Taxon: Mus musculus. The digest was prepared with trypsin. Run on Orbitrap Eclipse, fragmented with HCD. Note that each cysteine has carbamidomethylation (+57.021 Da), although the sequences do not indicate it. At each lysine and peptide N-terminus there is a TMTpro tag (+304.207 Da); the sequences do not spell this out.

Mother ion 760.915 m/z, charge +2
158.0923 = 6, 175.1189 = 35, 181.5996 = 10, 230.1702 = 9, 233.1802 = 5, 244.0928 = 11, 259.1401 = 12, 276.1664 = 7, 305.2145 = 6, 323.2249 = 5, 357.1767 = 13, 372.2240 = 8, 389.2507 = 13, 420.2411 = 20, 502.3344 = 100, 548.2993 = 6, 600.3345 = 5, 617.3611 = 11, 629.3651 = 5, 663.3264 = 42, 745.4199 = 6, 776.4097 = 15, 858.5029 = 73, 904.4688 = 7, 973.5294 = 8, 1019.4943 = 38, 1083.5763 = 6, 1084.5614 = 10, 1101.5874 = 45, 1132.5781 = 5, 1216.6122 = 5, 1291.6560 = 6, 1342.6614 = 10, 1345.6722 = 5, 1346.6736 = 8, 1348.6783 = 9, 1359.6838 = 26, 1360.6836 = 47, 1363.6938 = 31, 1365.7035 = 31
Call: DQDLQDILTR (99%)
Modifications: only the fixed ones
Monoisotopic mass: 1519.8167 Da
Bonds covered: 9 of 9
Precursor neutral mass: 1519.815 Da
Order taken from the database: none
Peak annotations:
158.0923 → y1-17
175.1189 → y1
244.0928 → QD internal
259.1401 → y2-17
276.1664 → y2
305.2145 → intact tag
357.1767 → QDL internal
372.2240 → y3-17
389.2507 → y3
420.2411 → b1
502.3344 → y4
548.2993 → b2
600.3345 → y5-17
617.3611 → y5
663.3264 → b3
745.4199 → y6
776.4097 → b4
858.5029 → y7
904.4688 → b5
973.5294 → y8
1019.4943 → b6
1083.5763 → y9-18
1084.5614 → y9-17
1101.5874 → y9
1132.5781 → b7